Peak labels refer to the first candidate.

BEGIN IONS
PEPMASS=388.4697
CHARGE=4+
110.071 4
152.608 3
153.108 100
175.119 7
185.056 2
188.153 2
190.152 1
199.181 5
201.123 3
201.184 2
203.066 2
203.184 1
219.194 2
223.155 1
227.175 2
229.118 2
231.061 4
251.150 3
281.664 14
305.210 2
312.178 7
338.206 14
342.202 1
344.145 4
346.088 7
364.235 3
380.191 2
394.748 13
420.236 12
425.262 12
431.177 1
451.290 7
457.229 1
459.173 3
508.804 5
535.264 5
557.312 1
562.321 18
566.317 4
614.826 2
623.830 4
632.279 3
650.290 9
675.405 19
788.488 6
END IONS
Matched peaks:
175.119	y1
312.178	y2
425.262	y3
562.321	y4
281.664	y4²⁺
675.405	y5
338.206	y5²⁺
788.488	y6
394.748	y6²⁺
451.290	y7²⁺
508.804	y8²⁺
566.317	y9²⁺
420.236	b1
535.264	b2
650.290	b3
557.312	y9-H2O²⁺
632.279	b3-H2O
199.181	int. LI-CO
201.123	int. DL-CO
203.066	int. N(deam)D-CO
223.155	int. LH-CO
227.175	int. LI
229.118	int. DL
231.061	int. N(deam)D
251.150	int. LH
342.202	int. DLI
344.145	int. N(deam)DL
364.235	int. ILH
457.229	int. N(deam)DLI
110.071	imm. H
305.210	tag ion
Sequences that fit:
1) (itraq8)-DN(deam)DLILHLHR (secure)
Modifications: an iTRAQ 8-plex tag on the N-terminus and deamidation on N2
Formula: C61[13C]7H111N20[15N]O20
Calculated monoisotopic mass: 1549.8519 Da
Mass error: -1.4 ppm
Cleavages seen: 9 of 9
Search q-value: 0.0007
Source protein: Ribulose bisphosphate carboxylase large chain (rbcL, Q9TK52)
Residues: 289-298
Taxon: Phaeodactylum tricornutum
Measured neutral mass: 1549.850 Da

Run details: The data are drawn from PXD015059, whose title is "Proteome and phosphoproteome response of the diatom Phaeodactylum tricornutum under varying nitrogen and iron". The origin of the sample is Phaeodactylum tricornutum. Peptides were generated by digestion with trypsin. Source instrument: LTQ Orbitrap Velos.